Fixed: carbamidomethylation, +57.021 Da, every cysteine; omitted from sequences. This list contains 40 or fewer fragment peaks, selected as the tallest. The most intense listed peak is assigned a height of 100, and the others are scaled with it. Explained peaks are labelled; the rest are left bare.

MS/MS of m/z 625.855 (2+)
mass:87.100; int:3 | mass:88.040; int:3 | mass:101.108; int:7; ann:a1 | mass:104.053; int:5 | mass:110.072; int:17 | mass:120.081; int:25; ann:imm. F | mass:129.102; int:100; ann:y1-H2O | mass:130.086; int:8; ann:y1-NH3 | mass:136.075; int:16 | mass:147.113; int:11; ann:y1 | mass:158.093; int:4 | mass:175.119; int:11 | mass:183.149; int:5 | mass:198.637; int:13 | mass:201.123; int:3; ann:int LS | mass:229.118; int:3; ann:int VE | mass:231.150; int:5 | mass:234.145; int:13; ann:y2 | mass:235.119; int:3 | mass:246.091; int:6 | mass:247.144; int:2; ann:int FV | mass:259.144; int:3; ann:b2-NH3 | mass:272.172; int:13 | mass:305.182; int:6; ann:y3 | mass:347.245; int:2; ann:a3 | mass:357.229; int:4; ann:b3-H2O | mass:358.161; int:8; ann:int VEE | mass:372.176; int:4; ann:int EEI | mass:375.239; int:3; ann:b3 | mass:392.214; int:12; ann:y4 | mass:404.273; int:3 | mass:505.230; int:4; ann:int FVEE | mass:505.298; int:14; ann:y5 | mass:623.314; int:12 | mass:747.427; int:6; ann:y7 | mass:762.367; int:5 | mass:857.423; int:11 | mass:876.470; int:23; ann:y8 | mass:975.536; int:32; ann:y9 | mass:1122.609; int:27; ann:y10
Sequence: KFVEEILSASK, 0.99
Modifications: none | Molecular formula: C57H95N13O18 | Theoretical neutral mass: 1249.6918 Da | Backbone bonds with an ion: 9 of 10 | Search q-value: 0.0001

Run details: Organism: Schistosoma mansoni. The sample: material: esophageal fragment; time: adult, 45 days after mouse infection. The protease used was trypsin.